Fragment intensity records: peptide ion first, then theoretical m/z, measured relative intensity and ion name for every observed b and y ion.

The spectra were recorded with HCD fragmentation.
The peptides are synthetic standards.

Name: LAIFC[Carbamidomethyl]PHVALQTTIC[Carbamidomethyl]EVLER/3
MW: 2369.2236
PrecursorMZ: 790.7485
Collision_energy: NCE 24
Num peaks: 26
175.1190 174 y1
185.1284 662 b2
298.2125 296 b3
403.1973 110 y6(2+)
417.2456 114 y3
459.7393 147 y7(2+)
510.2632 169 y8(2+)
516.3140 154 y4
605.3116 92 b5
625.8394 127 b11(2+)
645.3566 219 y5
676.3632 135 b12(2+)
726.8870 142 b13(2+)
805.3873 958 y6
834.9406 156 y14(2+)
883.4669 357 y15(2+)
918.4713 457 y7
963.4822 395 y16(2+)
1019.5190 432 y8
1037.0165 999 y17(2+)
1093.5585 709 y18(2+)
1120.5667 369 y9
1129.0770 315 y19(2+)
1248.6252 141 y10
1250.6714 135 b11
1565.8508 117 b14

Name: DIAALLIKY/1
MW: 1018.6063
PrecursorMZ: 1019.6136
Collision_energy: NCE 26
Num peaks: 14
229.1183 6 b2
300.1554 42 b3
310.1761 76 y2
371.1925 197 b4
423.2602 81 y3
484.2766 562 b5
536.3442 95 y4
597.3607 999 b6
649.4283 49 y5
710.4447 354 b7
720.4655 35 y6
791.5026 31 y7
838.5397 28 b8
904.5866 22 y8

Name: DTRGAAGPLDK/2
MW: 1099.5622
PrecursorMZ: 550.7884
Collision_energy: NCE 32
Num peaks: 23
147.1128 259 y1
217.0819 14 b2
262.1397 350 y2
315.1537 25 b7(2+)
363.6801 105 b8(2+)
373.1830 32 b3
375.2238 14 y3
420.2221 14 b9(2+)
430.2045 10 b4
442.7511 20 y9(2+)
472.2766 52 y4
477.7356 6 b10(2+)
493.2749 999 y10(2+)
501.2416 36 b5
529.2980 62 y5
572.2787 99 b6
600.3351 36 y6
629.3002 430 b7
671.3723 15 y7
726.3529 13 b8
728.3937 54 y8
839.4370 350 b9
954.4639 350 b10

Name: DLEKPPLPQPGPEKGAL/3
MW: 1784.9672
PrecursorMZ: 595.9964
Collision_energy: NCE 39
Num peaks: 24
132.1019 165 y1
203.1390 30 y2
229.1183 366 b2
259.1526 12 y5(2+)
292.1579 66 b5(2+)
307.6790 69 y6(2+)
340.6843 234 b6(2+)
358.1609 161 b3
384.7162 274 y8(2+)
388.2554 401 y4
445.7527 28 b8(2+)
486.2558 105 b4
497.2718 23 y10(2+)
517.2980 47 y5
583.3086 312 b5
614.3508 299 y6
650.8666 75 y13(2+)
671.3723 247 y7
680.3614 69 b6
768.4250 999 y8
793.4454 485 b7
896.4836 18 y9
993.5364 47 y10
1018.5568 25 b9

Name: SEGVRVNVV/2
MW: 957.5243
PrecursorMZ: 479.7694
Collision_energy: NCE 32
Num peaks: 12
118.0863 299 y1
217.0819 406 b2
217.1547 99 y2
274.1034 100 b3
371.6957 51 b7(2+)
529.2729 93 b5
586.3671 154 y5
628.3413 62 b6
685.4355 38 y6
742.4570 999 y7
841.4526 291 b8
871.4996 50 y8

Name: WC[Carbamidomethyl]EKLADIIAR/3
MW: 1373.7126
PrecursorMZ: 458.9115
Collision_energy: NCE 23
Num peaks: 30
175.1190 45 y1
180.1237 42 y3(2+)
236.6657 62 y4(2+)
246.1561 229 y2
294.1792 29 y5(2+)
302.6310 2 b4(2+)
329.6978 30 y6(2+)
347.1172 104 b2
359.1731 18 b5(2+)
359.2401 592 y3
386.2398 16 y7(2+)
394.6916 71 b6(2+)
450.2873 70 y8(2+)
452.2051 176 b7(2+)
472.3242 284 y4
476.1598 21 b3
508.7471 79 b8(2+)
514.8086 330 y9(2+)
565.2892 8 b9(2+)
587.3511 358 y5
594.8239 999 y10(2+)
600.8077 6 b10(2+)
604.2548 21 b4
658.3882 174 y6
717.3389 41 b5
771.4723 64 y7
788.3760 25 b6
899.5673 10 y8
903.4029 80 b7
1016.4870 24 b8

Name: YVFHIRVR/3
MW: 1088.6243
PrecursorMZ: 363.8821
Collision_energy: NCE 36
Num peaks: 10
175.1190 741 y1
272.1899 87 y4(2+)
274.1874 350 y2
340.7194 788 y5(2+)
414.2536 999 y6(2+)
430.2885 127 y3
463.7878 380 y7(2+)
543.3726 220 y4
680.4315 131 y5
827.4999 19 y6